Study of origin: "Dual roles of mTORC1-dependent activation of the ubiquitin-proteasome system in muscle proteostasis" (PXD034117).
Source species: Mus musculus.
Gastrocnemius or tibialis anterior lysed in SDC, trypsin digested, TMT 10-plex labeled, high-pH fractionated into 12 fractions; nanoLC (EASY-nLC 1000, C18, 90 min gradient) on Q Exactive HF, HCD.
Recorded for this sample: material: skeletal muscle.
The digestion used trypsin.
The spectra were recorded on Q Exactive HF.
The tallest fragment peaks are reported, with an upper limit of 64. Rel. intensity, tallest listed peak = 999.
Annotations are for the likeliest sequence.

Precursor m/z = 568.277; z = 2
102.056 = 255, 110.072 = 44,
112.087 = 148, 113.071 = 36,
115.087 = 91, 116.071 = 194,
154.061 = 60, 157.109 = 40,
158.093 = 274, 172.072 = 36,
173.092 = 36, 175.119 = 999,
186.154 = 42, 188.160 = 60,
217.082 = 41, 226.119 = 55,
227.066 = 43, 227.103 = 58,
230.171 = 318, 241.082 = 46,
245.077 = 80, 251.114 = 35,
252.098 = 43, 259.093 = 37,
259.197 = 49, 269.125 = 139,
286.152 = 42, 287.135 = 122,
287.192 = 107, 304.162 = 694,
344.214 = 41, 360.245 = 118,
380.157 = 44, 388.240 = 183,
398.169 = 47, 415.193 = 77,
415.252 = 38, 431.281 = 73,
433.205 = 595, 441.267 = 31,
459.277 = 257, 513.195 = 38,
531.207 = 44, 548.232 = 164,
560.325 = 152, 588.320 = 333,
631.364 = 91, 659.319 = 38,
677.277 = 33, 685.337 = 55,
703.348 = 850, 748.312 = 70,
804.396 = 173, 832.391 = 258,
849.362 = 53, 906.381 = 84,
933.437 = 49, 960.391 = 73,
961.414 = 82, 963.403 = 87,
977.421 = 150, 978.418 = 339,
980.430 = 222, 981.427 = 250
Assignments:
175.119,y(1) +R
304.162,y(2) +E
433.205,y(3) +E
548.232,y(4) +D
677.277,y(5) +E
748.312,y(6) +A
849.362,y(7) +T
287.192,b(1) +[TMT6plex]-G
388.240,b(2) +T
459.277,b(3) +A
588.320,b(4) +E
703.348,b(5) +D
832.391,b(6) +E
157.109,y(1)-H2O
158.093,y(1)-NH3
286.152,y(2)-H2O
287.135,y(2)-NH3
415.193,y(3)-H2O
531.207,y(4)-NH3
441.267,b(3)-H2O
685.337,b(5)-H2O
259.197,a(1)
360.245,a(2)
431.281,a(3)
560.325,a(4)
804.396,a(6)
173.092,int(TA)
217.082,int(ED-CO)
227.066,int(ED-H2O)
241.082,int(EE-H2O)
245.077,int(ED)
259.093,int(EE)
102.056,immonium E
112.087,immonium R-NH3
230.171,cleaved tag
Hits: {"[TMT6plex]-GTAEDEER": "99%"}
Modified residues: a TMT 6/10/11-plex tag on the N-terminus; Formula: C42[13C]4H75N12[15N]O20; Matched intensity: 73%; Backbone bonds with an ion: 7 of 7; From protein: Carnosine N-methyltransferase (Carnmt1, Q80UY1); Location: 44-51; Taxon: Mus musculus; Observed mass: 1134.539 Da